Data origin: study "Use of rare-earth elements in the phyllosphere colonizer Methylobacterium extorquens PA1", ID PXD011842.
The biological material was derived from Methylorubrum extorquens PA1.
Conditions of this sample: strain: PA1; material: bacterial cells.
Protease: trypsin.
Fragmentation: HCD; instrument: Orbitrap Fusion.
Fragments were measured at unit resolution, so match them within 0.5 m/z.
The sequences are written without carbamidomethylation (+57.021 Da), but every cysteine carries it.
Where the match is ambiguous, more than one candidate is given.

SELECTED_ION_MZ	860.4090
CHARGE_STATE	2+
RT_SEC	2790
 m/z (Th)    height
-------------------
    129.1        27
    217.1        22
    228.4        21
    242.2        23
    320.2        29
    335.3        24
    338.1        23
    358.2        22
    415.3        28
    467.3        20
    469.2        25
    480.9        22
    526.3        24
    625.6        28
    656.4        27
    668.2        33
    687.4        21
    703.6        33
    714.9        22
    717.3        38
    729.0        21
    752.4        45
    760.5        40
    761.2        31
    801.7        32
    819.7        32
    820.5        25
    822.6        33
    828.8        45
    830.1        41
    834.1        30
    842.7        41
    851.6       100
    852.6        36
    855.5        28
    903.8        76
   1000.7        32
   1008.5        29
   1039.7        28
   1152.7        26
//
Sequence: EAHETLAIAM[+15.9949]NSFGGR
Probability correct: 99%
Elemental formula: C72H114N22O25S; Precursor mass error: -0.7 ppm
Peak assignments: precursor-H2O^2+ = 851.6, b7 = 752.4, y14^2+ = 760.5, b3-H2O = 320.2, y10 = 1039.7, y8 = 855.5, y11 = 1152.7, b9^2+ = 469.2, b3 = 338.1, b4 = 467.3